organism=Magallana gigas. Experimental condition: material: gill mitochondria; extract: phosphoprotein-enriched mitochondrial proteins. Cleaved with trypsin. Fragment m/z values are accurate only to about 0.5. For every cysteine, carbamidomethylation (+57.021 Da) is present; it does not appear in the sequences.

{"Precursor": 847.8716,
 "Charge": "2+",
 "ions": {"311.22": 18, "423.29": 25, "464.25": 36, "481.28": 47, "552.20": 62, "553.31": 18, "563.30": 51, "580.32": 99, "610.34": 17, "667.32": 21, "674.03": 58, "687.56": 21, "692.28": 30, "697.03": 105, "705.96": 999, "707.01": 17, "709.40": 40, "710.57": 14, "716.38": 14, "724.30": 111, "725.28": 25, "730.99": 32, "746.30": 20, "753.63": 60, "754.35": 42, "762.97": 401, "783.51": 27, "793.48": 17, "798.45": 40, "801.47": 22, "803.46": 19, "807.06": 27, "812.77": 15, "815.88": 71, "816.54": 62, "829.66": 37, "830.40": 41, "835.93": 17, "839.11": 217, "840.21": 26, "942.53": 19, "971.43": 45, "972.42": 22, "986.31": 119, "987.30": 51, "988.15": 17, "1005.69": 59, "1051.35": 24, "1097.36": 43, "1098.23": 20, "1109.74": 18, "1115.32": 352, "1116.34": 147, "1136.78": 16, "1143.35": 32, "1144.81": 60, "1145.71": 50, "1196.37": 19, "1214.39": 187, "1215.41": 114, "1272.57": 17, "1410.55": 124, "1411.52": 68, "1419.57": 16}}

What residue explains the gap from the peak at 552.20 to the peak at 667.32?
The distance between the peaks is 115.12, which fits the residue mass of aspartate (D), 115.03.

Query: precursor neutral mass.
1693.729 Da, obtained as 2 × (m/z − 1.00728).

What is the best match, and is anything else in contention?
#1 VANPVVEM[Oxidation]DGDEM[Oxidation]TR	0.99

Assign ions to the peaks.
423.29 y3, 464.25 b5-NH3, 481.28 b5, 552.20 y4, 553.31 y4 M+1, 563.30 b6-NH3, 580.32 b6, 667.32 y5, 692.28 b7-NH3, 697.03 y12-H2O²⁺, 705.96 y12²⁺, 709.40 b7, 710.57 b7 M+1, 724.30 y6, 725.28 y6 M+1, 762.97 y13²⁺, 798.45 y14²⁺, 839.11 prec-H2O²⁺, 971.43 b9, 972.42 b9 M+1, 986.31 y8, 987.30 y8 M+1, 1097.36 y9-H2O, 1098.23 y9-H2O M+1, 1115.32 y9, 1116.34 y9 M+1, 1143.35 b11, 1196.37 y10-H2O, 1214.39 y10, 1215.41 y10 M+1, 1272.57 b12, 1410.55 y12, 1411.52 y12 M+1, 1419.57 b13

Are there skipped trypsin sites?
None were missed.

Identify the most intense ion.
The identity of the m/z 705.96 peak is y12²⁺: the last 12 residues (PVVEMDGDEMTR), charge 2+.